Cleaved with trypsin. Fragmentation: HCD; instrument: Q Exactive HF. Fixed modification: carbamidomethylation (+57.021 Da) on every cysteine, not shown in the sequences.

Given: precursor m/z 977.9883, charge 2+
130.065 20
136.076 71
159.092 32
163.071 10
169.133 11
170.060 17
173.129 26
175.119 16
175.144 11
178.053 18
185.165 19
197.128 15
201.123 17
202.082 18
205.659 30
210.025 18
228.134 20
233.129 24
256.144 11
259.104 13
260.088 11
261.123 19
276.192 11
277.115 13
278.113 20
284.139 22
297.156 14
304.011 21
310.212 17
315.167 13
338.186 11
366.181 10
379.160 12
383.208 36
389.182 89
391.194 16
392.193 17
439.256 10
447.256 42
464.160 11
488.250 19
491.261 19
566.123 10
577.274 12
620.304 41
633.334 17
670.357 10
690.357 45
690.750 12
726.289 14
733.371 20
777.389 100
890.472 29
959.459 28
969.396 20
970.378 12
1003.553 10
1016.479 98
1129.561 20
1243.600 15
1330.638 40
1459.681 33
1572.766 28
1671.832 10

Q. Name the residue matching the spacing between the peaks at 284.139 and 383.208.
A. Measured gap 99.069 versus residue mass 99.068: a match to valine (V).

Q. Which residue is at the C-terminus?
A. Arginine, symbol R.

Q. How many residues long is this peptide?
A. It has 17 residues.

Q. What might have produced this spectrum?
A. {"WPVLESNIGPEGVWSER": "almost certain"}

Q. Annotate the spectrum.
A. y9 at 1016.479, y12 at 1330.638, b3 at 383.208, y13 at 1459.681, imm. W at 159.092, y14 at 1572.766, y8 at 959.459, b2 at 284.139, y10 at 1129.561, internal PVL at 310.212, y3 at 391.194, y1 at 175.119, y11 at 1243.600, internal SNI-18 at 297.156, internal SNI at 315.167, y4 at 577.274, a2 at 256.144, y15 at 1671.832, internal PVLE at 439.256